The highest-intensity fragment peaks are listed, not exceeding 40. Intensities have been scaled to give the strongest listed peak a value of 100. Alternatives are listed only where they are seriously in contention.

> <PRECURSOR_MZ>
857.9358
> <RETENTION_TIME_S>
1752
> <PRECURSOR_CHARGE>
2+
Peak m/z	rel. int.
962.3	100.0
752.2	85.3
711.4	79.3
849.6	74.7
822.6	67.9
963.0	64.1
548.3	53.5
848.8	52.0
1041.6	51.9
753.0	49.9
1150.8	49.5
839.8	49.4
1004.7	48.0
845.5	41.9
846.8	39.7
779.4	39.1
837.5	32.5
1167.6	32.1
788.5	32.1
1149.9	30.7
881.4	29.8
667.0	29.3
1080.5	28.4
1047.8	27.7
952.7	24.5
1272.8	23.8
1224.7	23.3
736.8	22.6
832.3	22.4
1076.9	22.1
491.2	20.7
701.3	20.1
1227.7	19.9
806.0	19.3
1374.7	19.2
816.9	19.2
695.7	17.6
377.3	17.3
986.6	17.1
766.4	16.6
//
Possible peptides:
1) NIIFSSTAAVYGNTEK (99%)
Elemental formula: C76H119N19O26 | Calculated monoisotopic mass: 1713.8574 Da | Precursor mass error: -0.2 ppm | Matched intensity: 26% | Cleavages seen: 8 of 15 | Source protein: UDP-glucose 4-epimerase (B2M23_07310, A0AAC9QT07) | Protein's organism: Eubacterium limosum | Observed mass: 1713.857 Da | Order not fixed by the main ion series: N1-I3, S5-T7, A9-V10, T14-K16
Explained peaks:
  377.3 y3
  491.2 y4
  548.3 y5
  711.4 y6
  848.8 precursor-H2O++
  881.4 y8
  952.7 y9
  986.6 b10-H2O
  1167.6 b11
  1224.7 b12
  1227.7 y12
  1374.7 y13

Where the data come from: The sample material stems from Eubacterium limosum. The sample: strain: ATCC 8486; material: cells; medium: defined medium with 50 mM proline betaine; treatment: growth substrate proline betaine. Proteolysis was carried out with trypsin. The peptides were measured on Orbitrap Fusion. The fragment scans are low resolution (about ±0.5 m/z).